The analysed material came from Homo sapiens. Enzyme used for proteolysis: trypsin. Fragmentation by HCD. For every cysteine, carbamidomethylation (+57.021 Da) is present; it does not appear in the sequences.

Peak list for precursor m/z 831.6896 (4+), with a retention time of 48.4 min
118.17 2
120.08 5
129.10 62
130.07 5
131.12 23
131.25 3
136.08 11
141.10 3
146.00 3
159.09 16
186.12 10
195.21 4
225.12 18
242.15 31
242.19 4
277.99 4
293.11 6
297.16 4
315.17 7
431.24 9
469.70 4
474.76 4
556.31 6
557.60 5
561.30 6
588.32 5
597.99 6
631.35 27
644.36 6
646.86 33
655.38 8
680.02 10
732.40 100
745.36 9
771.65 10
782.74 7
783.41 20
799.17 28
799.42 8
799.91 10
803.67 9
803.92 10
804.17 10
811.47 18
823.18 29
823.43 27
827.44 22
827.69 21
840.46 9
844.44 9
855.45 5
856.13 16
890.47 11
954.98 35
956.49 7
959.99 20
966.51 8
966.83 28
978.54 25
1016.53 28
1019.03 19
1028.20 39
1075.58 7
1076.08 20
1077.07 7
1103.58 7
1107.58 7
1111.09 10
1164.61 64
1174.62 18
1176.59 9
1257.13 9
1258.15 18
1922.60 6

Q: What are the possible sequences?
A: LQGKEVGVYEALKDDSWLKGEFVTTVQQR
Reliability: 99%

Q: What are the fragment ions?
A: 120.08 -> imm. F; 136.08 -> imm. Y; 159.09 -> imm. W; 186.12 -> internal GK; 225.12 -> b2-NH3; 242.15 -> b2; 242.19 -> internal LK; 293.11 -> internal YE; 297.16 -> internal GKE-H2O; 315.17 -> internal GKE; 431.24 -> y3; 556.31 -> b5; 631.35 -> y5; 644.36 -> b12 2+; 646.86 -> y11 2+; 655.38 -> b6; 732.40 -> y6; 782.74 -> b21 3+; 811.47 -> b8; 823.43 -> b15 2+; 827.44 -> p-NH3 4+; 827.69 -> p-NH3 4+ 13C; 890.47 -> y23 3+; 954.98 -> y16 2+; 959.99 -> b17 2+; 966.51 -> y25 3+; 978.54 -> y8; 1016.53 -> b18 2+; 1019.03 -> y17 2+; 1028.20 -> y27 3+; 1075.58 -> y18 2+; 1103.58 -> b10; 1107.58 -> y9; 1111.09 -> y19 2+; 1164.61 -> y10; 1174.62 -> b11; 1257.13 -> y21 2+

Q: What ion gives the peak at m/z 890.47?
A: m/z 890.47 corresponds to y23 3+, i.e. the last 23 residues (GVYEALKDDSWLKGEFVTTVQQR), charge 3+.

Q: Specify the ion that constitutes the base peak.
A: m/z: 732.40 | Ion: y6 | Description: the last 6 residues (TTVQQR), charge 1+